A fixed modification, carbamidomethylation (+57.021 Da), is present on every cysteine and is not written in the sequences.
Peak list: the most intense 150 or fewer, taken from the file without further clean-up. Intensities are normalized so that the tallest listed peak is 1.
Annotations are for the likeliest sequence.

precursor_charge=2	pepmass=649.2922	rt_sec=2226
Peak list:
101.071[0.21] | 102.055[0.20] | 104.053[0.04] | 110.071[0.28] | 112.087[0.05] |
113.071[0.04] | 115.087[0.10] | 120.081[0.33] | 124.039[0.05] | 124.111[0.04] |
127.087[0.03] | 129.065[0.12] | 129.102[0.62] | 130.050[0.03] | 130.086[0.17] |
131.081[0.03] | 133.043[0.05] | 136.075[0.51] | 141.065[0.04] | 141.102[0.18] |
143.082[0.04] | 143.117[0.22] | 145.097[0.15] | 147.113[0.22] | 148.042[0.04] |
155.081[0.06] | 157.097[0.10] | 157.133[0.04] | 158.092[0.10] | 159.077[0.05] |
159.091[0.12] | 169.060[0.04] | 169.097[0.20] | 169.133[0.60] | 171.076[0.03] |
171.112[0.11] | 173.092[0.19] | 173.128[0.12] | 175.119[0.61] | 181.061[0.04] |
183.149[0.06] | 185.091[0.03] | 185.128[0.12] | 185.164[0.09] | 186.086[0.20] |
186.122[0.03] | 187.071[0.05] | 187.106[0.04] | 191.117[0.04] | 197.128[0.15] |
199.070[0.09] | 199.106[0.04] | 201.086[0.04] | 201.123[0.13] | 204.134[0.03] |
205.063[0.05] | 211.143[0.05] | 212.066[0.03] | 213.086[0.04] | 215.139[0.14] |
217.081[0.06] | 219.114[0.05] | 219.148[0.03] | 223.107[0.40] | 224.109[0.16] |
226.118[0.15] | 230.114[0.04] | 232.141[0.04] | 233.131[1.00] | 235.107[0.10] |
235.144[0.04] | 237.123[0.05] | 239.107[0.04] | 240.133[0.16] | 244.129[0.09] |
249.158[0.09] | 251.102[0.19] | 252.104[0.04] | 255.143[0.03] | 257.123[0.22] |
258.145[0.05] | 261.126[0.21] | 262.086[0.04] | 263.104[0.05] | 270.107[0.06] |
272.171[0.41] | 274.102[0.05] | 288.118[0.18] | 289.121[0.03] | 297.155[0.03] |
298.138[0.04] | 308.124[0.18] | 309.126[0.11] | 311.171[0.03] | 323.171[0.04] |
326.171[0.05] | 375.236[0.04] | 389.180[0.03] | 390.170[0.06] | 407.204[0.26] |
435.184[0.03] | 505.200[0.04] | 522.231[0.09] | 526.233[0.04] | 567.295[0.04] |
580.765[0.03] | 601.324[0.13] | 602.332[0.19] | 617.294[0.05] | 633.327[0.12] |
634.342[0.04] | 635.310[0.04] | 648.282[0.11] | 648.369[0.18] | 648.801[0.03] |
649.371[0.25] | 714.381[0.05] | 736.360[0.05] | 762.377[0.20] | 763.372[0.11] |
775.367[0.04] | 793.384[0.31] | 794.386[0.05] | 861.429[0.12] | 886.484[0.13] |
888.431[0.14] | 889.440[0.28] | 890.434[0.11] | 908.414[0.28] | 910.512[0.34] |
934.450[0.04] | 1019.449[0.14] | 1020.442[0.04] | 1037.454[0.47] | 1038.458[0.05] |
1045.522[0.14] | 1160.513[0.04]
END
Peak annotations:
233.131: a2+
175.119: y1+
1037.454: y9+
793.384: y7+
908.414: y8+
407.204: y3+
261.126: b2+
102.055: imm E
197.128: b2-CH4SO+
1019.449: y9-H2O+
158.092: y1-NH3+
522.231: y4+
390.170: b3+
794.386: y7+ M+1
326.171: b3-CH4SO+
617.294: y5-H2O+
736.360: y6+
1038.458: y9+ M+1
112.087: imm R-NH3
274.102: internal-DGT
104.053: imm M
635.310: y5+
505.200: b4+
775.367: y7-H2O+
Candidates, best first:
1. M[Oxidation]IEDGTLDTMR [near certain]
Modifications: oxidation on M1
Monoisotopic mass: 1296.5690 Da
Cleavages seen: 8 of 10
Species: Phaeocystis antarctica
Measured neutral mass: 1296.570 Da
Stretches of unproven order: M1-I2, T9-M10

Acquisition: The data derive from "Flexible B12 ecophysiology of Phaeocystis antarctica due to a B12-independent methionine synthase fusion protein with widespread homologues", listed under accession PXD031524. The sample derives from Phaeocystis antarctica. Proteolysis was carried out with trypsin. The instrument in this experiment was Q Exactive.